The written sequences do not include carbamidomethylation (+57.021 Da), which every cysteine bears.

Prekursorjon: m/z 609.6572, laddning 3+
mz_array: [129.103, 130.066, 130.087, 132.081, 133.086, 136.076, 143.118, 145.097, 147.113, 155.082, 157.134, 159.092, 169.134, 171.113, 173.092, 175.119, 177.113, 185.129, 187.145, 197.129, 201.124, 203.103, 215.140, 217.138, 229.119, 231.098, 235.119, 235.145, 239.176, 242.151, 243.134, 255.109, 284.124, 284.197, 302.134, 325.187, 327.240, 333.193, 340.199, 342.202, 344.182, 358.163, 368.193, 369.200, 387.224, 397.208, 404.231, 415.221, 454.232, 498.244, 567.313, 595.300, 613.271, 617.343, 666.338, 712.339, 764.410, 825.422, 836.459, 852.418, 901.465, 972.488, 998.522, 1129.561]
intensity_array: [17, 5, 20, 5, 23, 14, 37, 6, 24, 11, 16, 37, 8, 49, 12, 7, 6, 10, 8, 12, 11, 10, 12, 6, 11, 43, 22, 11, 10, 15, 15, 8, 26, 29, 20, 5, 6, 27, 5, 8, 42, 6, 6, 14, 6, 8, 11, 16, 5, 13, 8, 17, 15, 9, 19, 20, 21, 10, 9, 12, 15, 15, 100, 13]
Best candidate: LGLATELMPHFNVAWK [high, 99%]
Mods: none | Theoretical neutral mass: 1825.9549 Da | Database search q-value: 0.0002 | Source protein: Biotin carboxylase (SMACR_09567, A0A8S8ZG96) | Position in protein: 1657-1672 | Measured neutral mass: 1825.950 Da
Ion assignments: y1 = 147.113, y2 = 333.193, y3 = 404.231, y5 = 617.343, y6 = 764.410, y7 = 901.465, y8 = 998.522, y9 = 1129.561, b2 = 171.113, b3 = 284.197, y1-H2O = 129.103, y1-NH3 = 130.087, b6-H2O = 567.313, a2 = 143.118, int GLA = 242.151, int ATE-H2O = 284.124, int ATE = 302.134, int TEL = 344.182, int LATE = 415.221, int HFNV = 498.244, int PHFNV = 595.300, int PHFNVA = 666.338, Imm-W = 159.092

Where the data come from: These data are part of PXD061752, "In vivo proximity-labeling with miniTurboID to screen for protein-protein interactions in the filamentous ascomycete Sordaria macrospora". Biological source: Sordaria macrospora. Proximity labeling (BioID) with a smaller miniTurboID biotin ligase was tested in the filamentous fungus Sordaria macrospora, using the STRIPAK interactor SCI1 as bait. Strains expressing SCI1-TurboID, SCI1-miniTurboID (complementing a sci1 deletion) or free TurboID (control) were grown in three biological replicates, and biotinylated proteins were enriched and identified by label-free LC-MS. Recorded for this sample: material: mycelium, biotin affinity-enriched proteins; medium: Biomalt maize medium. Digest: trypsin. The peptides were measured on Q Exactive HF. Multiply charged fragments may be listed at their singly charged m/z, since the data were charge-deconvoluted.